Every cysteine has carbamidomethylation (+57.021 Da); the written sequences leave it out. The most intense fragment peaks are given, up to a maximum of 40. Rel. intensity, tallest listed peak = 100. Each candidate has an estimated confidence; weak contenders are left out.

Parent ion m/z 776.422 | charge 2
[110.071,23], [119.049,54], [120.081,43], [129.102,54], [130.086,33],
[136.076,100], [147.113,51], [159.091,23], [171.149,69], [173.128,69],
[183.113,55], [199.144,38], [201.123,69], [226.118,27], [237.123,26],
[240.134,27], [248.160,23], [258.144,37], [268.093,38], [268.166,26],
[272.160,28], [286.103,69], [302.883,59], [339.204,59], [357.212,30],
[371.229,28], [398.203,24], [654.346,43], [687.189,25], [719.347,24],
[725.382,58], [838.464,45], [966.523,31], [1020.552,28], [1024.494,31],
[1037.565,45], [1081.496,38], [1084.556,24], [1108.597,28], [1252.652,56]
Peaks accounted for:
F immonium	120.08
y1-18	129.10
y1-17	130.09
y1	147.11
a2	173.13
b2-18	183.11
b2	201.12
int. TVG-18	240.13
int. TVG	258.14
b4-18	339.20
b4	357.21
y6	654.35
y7	725.38
y8	838.46
y9	966.52
y10	1037.57
y11	1108.60
y13	1252.65
Top hit: VTVGSAAQLATFTSAK (confidence 99%)
Modifications: none
Elemental formula: C68H114N18O23
Share of listed intensity explained: 50%
Bonds covered: 10 of 15
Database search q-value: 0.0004
Organism: Mus musculus
Stretches of unproven order: V1-T2, T11-A15

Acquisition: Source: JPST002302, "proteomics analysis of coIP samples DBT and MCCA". Sample from Mus musculus. Digestion protease: trypsin. The peptide ions were fragmented by HCD; the mass spectrometer was Q Exactive.